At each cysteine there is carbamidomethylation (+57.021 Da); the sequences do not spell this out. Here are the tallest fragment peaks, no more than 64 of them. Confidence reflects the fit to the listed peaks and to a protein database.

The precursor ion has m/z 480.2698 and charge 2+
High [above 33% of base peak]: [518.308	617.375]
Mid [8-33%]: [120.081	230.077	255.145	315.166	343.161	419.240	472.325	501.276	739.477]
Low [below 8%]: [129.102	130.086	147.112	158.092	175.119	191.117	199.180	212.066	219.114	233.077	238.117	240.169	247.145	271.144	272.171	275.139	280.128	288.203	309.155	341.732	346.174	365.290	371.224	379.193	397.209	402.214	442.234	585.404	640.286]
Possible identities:
- [Formyl]-SNLVVFPR, probability 0.90
Mods: formylation on the N-terminus; Elemental formula: C44H70N12O12; Backbone bonds with an ion: 6 of 7; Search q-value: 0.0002; Protein's organism: Chlamydomonas reinhardtii; Neutral mass: 958.525 Da
Ions assigned: 120.08 imm(F), 158.09 y1-17, 175.12 y1, 212.07 b2-18, 230.08 b2, 247.15 VF internal, 255.15 y2-17, 272.17 y2, 315.17 a3, 343.16 b3, 402.21 y3-17, 419.24 y3, 501.28 y4-17, 518.31 y4, 617.38 y5

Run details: Sample origin: Chlamydomonas reinhardtii. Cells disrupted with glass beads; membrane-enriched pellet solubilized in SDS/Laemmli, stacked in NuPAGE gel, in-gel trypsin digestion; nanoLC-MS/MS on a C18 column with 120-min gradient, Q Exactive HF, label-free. Recorded for this sample: material: cells, membrane-enriched pellet; treatment: UV-B; time: 16 h; medium: High Salt Medium. Proteins were proteolysed with trypsin. Mass spectrometer used: Q Exactive HF.